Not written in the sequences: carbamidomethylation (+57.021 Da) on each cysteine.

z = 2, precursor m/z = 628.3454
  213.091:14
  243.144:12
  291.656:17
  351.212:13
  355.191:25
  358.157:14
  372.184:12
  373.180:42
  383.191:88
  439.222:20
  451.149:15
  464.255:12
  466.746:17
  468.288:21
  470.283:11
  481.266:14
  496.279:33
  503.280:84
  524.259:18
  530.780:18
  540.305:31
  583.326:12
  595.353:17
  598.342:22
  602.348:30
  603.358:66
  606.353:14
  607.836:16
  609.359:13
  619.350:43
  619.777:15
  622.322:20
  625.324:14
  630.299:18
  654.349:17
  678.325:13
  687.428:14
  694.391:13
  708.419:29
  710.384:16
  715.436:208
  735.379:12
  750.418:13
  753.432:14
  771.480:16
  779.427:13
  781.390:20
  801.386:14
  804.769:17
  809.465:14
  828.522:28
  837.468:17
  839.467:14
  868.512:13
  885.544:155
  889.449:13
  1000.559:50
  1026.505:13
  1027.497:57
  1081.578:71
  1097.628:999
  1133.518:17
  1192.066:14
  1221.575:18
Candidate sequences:
  GTPDGLIVIENK: near certain, 99%
Chemical formula: C55H94N14O19 | Mass error: -4.6 ppm | Backbone bonds with an ion: 7 of 11 | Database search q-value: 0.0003 | From protein: RagB/SusD domain protein (Fjoh_0404, A5FMX2) | Neutral mass: 1254.676 Da | Order not fixed by the main ion series: G1-T2, I9-K12
Peak annotations:
  213.091:14 [none]
  243.144:12 [y2-H2O]
  291.656:17 [none]
  351.212:13 [none]
  355.191:25 [none]
  358.157:14 [none]
  372.184:12 [y3-H2O]
  373.180:42 [none]
  383.191:88 [internal PDGL]
  439.222:20 [none]
  451.149:15 [none]
  464.255:12 [none]
  466.746:17 [none]
  468.288:21 [none]
  470.283:11 [none]
  481.266:14 [none]
  496.279:33 [internal PDGLI]
  503.280:84 [y4]
  524.259:18 [none]
  530.780:18 [none]
  540.305:31 [y10-H2O^2+]
  583.326:12 [none]
  595.353:17 [none]
  598.342:22 [none]
  602.348:30 [y5]
  603.358:66 [none]
  606.353:14 [none]
  607.836:16 [none]
  609.359:13 [none]
  619.350:43 [precursor-H2O^2+]
  619.777:15 [none]
  622.322:20 [none]
  625.324:14 [none]
  630.299:18 [none]
  654.349:17 [b7]
  678.325:13 [none]
  687.428:14 [none]
  694.391:13 [none]
  708.419:29 [none]
  710.384:16 [none]
  715.436:208 [y6]
  735.379:12 [none]
  750.418:13 [none]
  753.432:14 [none]
  771.480:16 [none]
  779.427:13 [none]
  781.390:20 [none]
  801.386:14 [none]
  804.769:17 [none]
  809.465:14 [none]
  828.522:28 [y7]
  837.468:17 [none]
  839.467:14 [none]
  868.512:13 [y8-NH3]
  885.544:155 [y8]
  889.449:13 [none]
  1000.559:50 [y9]
  1026.505:13 [none]
  1027.497:57 [none]
  1081.578:71 [none]
  1097.628:999 [y10]
  1133.518:17 [none]
  1192.066:14 [none]
  1221.575:18 [none]

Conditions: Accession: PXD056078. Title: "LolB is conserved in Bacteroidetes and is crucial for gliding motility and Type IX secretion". Taxon: Flavobacterium johnsoniae. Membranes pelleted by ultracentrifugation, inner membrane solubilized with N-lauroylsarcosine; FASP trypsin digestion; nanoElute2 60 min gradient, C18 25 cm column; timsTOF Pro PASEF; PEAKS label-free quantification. Enzymatic digestion was performed using trypsin. Instrument: timsTOF Pro.